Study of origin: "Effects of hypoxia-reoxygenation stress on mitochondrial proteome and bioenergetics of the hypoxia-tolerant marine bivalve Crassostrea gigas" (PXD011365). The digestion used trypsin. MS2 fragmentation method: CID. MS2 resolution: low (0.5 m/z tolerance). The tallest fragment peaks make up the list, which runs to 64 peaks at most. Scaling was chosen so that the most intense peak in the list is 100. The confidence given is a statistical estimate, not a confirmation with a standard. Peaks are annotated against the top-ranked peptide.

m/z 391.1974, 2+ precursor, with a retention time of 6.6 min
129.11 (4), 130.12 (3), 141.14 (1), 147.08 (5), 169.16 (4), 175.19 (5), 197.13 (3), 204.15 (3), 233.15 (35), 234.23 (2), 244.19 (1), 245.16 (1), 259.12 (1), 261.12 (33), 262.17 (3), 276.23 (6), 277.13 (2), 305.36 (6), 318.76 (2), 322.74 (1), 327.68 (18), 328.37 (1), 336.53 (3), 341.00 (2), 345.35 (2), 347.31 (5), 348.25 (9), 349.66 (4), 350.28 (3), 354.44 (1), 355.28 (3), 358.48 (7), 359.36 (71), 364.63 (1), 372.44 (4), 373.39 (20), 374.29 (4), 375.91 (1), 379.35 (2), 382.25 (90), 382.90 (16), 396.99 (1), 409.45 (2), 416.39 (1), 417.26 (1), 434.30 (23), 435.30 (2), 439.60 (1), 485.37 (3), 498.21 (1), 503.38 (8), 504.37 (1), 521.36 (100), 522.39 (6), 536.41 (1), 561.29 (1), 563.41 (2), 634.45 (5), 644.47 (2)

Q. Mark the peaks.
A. 175.19 (y1+ +R) | 276.23 (y2+ +T) | 347.31 (y3+ +A) | 434.30 (y4+ +S) | 521.36 (y5+ +S) | 634.45 (y6+ +L) | 261.12 (b2+ +M[Oxidation]L) | 348.25 (b3+ +S) | 503.38 (y5-H2O+) | 233.15 (a2+) | 382.25 (prec-H2O++) | 522.39 (y5+ 13C)

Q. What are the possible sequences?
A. M[Oxidation]LSSATR, probability 99%